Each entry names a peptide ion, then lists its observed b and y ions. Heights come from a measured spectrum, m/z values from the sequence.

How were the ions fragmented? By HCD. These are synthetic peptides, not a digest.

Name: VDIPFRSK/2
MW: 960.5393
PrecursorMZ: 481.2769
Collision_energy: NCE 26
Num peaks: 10
147.113 3 y1
215.103 17 b2
317.687 18 y5^2
328.187 5 b3
374.229 26 y6^2
431.743 4 y7^2
537.314 4 y4
634.367 100 y5
747.451 12 y6
862.478 10 y7

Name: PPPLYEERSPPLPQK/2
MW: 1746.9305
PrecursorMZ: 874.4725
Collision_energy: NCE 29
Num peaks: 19
147.113 1 y1
195.113 8 b2
275.171 1 y2
372.224 33 y3
405.250 2 b4
679.414 9 y6
688.864 3 b12^2
697.356 2 b6
737.390 2 b13^2
766.446 2 y7
777.420 39 y13^2
801.420 11 b14^2
825.946 100 y14^2
922.547 2 y8
1051.589 2 y9
1069.531 6 b9
1343.695 2 y11
1376.721 17 b12
1553.832 16 y13

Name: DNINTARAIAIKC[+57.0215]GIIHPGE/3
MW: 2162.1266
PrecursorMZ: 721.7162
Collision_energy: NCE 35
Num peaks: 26
148.060 31 y1
205.082 8 y2
230.077 55 b2
302.135 100 y3
343.161 9 b3
393.199 6 b7^2
428.717 5 b8^2
439.194 18 y4
485.259 4 b9^2
505.758 7 y9^2
520.778 3 b10^2
552.278 6 y5
721.383 26 b13^2
722.383 36 y7
785.390 4 b7
803.448 3 y15^2
853.972 6 y16^2
856.427 13 b8
882.414 26 y8
910.994 14 y17^2
931.507 15 b17^2
967.536 5 y18^2
969.511 11 b9
1010.509 11 y9
1040.548 28 b10
1153.632 24 b11

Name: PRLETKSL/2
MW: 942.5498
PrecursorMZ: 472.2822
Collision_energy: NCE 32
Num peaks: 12
132.102 23 y1
219.134 56 y2
254.161 12 b2
299.171 3 b5^2
347.229 3 y3
363.219 20 b6^2
406.735 80 b7^2
448.277 4 y4
496.288 42 b4
597.336 51 b5
725.430 100 b6
812.462 4 b7

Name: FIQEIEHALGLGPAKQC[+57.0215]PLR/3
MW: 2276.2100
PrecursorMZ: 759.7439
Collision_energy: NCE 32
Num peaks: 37
175.119 20 y1
261.160 41 b2
385.256 14 y3
389.218 26 b3
401.224 8 y6^2
485.269 26 y8^2
513.779 32 y9^2
518.261 26 b4
545.286 23 y4
569.798 3 b10^2
570.321 3 y10^2
598.832 19 y11^2
631.345 8 b5
655.374 18 y12^2
673.345 70 y5
690.893 25 y13^2
759.422 100 y14^2
801.440 19 y6
823.943 60 y15^2
872.477 18 y7
880.485 46 y16^2
897.446 3 b7
945.007 61 y17^2
968.484 9 b8
969.530 46 y8
1009.036 68 y18^2
1026.551 58 y9
1065.578 3 y19^2
1081.568 6 b9
1138.589 8 b10
1139.635 17 y10
1196.657 37 y11
1251.673 3 b11
1308.695 7 b12
1309.741 25 y12
1380.778 13 y13
1517.837 2 y14

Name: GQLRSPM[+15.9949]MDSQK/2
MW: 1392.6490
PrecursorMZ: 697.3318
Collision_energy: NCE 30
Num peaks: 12
147.113 57 y1
186.087 29 b2
362.203 100 y3
455.272 14 b4
477.230 29 y4
542.305 14 b5
786.393 29 b7
917.433 14 b8
939.391 14 y8
1032.460 86 b9
1119.492 29 b10
1247.551 29 b11

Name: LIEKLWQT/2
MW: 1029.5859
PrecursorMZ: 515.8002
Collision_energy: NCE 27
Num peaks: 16
120.066 19 y1
227.175 44 b2
248.124 7 y2
356.218 4 b3
392.242 2 b6^2
434.203 8 y3
456.271 9 b7^2
459.258 3 y7^2
484.313 6 b4
547.287 2 y4
597.397 10 b5
675.382 12 y5
783.476 15 b6
804.425 100 y6
911.535 10 b7
917.509 17 y7

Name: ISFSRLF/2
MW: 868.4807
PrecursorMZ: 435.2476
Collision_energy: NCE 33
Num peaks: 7
166.086 1 y1
201.123 9 b2
435.271 3 y3
522.303 19 y4
591.325 4 b5
669.372 51 y5
756.404 100 y6

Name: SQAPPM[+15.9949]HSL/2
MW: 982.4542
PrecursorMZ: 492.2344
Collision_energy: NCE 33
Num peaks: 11
110.071 2 Imm-H
216.098 100 b2
219.134 2 y2
287.135 24 b3
349.171 18 y6^2
356.193 11 y3
384.689 2 y7^2
503.228 3 y4
600.281 24 y5
697.334 66 y6
768.371 27 y7

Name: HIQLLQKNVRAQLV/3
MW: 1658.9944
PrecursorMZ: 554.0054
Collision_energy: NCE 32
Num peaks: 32
118.086 39 y1
231.170 23 y2
246.650 2 b4^2
251.150 71 b2
303.192 9 b5^2
359.229 1 y3
367.221 2 b6^2
379.209 34 b3
431.269 3 b7^2
464.290 25 y8^2
488.290 9 b8^2
492.293 100 b4
528.320 4 y9^2
537.825 3 b9^2
584.862 5 y10^2
586.367 21 y5
605.377 61 b5
615.875 8 b10^2
641.404 7 y11^2
651.394 11 b11^2
685.436 31 y6
705.433 27 y12^2
715.423 100 b12^2
733.436 25 b6
761.975 26 y13^2
771.965 26 b13^2
799.478 82 y7
861.531 3 b7
927.573 37 y8
1055.632 16 y9
1168.716 4 y10
1281.800 2 y11

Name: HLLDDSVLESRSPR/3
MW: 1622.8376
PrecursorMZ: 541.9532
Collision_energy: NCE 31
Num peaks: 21
175.119 39 y1
180.106 14 y3^2
251.150 28 b2
272.172 1 y2
301.672 9 y5^2
359.204 2 y3
364.234 2 b3
472.270 14 y8^2
479.261 1 b4
515.786 19 y9^2
573.299 100 y10^2
594.288 2 b5
602.337 2 y5
630.813 36 y11^2
681.320 2 b6
687.355 100 y12^2
743.897 55 y13^2
780.389 2 b7
943.532 67 y8
1022.515 2 b9
1145.591 17 y10

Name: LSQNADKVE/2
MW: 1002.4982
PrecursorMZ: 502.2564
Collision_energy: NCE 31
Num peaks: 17
148.060 94 y1
201.123 45 b2
247.129 18 y2
375.224 22 y3
402.198 24 y7^2
428.730 9 b8^2
443.225 11 b4
445.714 14 y8^2
490.251 38 y4
514.262 13 b5
561.288 54 y5
629.289 8 b6
675.331 100 y6
757.384 16 b7
803.389 27 y7
856.452 28 b8
890.421 77 y8

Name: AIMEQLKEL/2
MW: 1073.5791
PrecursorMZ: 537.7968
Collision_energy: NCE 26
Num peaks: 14
132.102 36 y1
185.128 47 b2
316.169 8 b3
389.239 14 y3
445.736 29 y7^2
472.250 6 b8^2
502.324 13 y4
573.270 7 b5
630.382 13 y5
686.354 12 b6
759.425 36 y6
814.449 6 b7
890.465 100 y7
943.492 30 b8

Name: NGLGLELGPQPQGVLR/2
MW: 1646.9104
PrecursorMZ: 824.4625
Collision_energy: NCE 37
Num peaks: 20
172.072 46 b2
175.119 21 y1
285.156 39 b3
288.203 10 y2
342.177 22 b4
387.271 3 y3
444.293 13 y4
447.761 2 y8^2
455.261 2 b5
476.272 1 y9^2
572.352 2 y5
584.304 2 b6
669.404 55 y6
797.463 3 y7
894.516 55 y8
951.537 100 y9
1064.621 49 y10
1193.664 32 y11
1306.748 7 y12
1363.769 26 y13